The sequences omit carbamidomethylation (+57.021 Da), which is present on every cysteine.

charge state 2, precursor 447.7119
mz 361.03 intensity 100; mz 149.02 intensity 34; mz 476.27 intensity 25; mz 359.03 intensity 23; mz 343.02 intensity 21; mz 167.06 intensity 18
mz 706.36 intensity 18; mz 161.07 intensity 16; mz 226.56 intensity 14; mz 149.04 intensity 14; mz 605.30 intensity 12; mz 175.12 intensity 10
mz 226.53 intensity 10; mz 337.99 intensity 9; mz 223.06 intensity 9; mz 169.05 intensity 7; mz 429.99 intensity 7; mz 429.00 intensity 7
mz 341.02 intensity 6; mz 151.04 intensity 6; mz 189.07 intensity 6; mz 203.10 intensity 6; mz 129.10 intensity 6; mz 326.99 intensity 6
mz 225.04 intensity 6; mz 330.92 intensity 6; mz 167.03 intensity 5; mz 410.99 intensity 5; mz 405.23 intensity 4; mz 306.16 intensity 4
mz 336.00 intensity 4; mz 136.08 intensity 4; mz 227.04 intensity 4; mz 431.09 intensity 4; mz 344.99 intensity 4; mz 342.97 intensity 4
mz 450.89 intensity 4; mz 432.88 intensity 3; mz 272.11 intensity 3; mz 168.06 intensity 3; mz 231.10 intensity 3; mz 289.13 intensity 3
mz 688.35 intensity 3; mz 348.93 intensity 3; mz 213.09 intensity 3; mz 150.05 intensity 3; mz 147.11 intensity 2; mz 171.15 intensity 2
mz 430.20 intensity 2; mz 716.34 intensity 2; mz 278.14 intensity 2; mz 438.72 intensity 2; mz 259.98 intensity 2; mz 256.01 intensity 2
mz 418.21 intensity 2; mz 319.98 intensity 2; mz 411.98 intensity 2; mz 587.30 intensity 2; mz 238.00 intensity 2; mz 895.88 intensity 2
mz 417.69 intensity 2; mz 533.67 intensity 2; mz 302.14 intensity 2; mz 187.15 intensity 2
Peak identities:
175.12 → y1
306.16 → y2
405.23 → y3
476.27 → y4
605.30 → y5
706.36 → y6
189.07 → b2
289.13 → y2-NH3
587.30 → y5-H2O
272.11 → b3-H2O
161.07 → a2
302.14 → TEA internal
Call: GMTEAVMR
Match probability: 99%
Competing matches: none in contention
Chemical formula: C35H63N11O12S2
Theoretical neutral mass: 893.4099 Da
Matched intensity: 21%
Bond coverage: 6 of 7
Observed mass: 893.409 Da
Residues the ladder does not order: G1-M2

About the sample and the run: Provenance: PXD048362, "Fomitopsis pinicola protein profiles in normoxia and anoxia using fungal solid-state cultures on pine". The sample comes from Fomitopsis pinicola. For digestion, trypsin was used. Which instrument? Orbitrap Exploris 480.